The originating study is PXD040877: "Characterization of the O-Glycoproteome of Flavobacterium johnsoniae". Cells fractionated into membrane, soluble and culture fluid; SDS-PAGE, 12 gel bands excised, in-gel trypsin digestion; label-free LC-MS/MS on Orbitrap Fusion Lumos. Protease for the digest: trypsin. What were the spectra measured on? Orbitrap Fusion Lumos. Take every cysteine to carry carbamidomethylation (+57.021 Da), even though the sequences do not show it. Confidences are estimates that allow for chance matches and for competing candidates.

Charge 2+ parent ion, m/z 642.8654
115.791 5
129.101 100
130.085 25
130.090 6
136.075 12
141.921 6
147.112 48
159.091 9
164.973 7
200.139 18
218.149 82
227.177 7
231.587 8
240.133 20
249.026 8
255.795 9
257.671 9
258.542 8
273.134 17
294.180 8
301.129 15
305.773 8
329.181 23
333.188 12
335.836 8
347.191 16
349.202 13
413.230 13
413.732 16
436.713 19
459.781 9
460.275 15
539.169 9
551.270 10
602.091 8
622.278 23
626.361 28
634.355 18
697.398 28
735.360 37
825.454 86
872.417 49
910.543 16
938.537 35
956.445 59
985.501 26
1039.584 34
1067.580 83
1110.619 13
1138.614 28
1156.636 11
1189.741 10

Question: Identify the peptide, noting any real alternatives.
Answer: NRELLAQLEAK
Assignment confidence: 99%

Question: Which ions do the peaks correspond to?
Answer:
ion	m/z
y1-H2O+	129.10
b7+	825.45
b9+	1067.58
y2+	218.15
y1+	147.11
b8+	938.54
a9+	1039.58
b5+	626.36
b6+	697.40
b10+	1138.61
y1-NH3+	130.09
y3-H2O+	329.18
prec-NH3++	634.36
y2-H2O+	200.14
a8+	910.54
y3+	347.19
y4+	460.28
b6++	349.20
a10+	1110.62
b7++	413.23
LL internal	227.18

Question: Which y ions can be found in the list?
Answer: y1, y2, y3 and y4.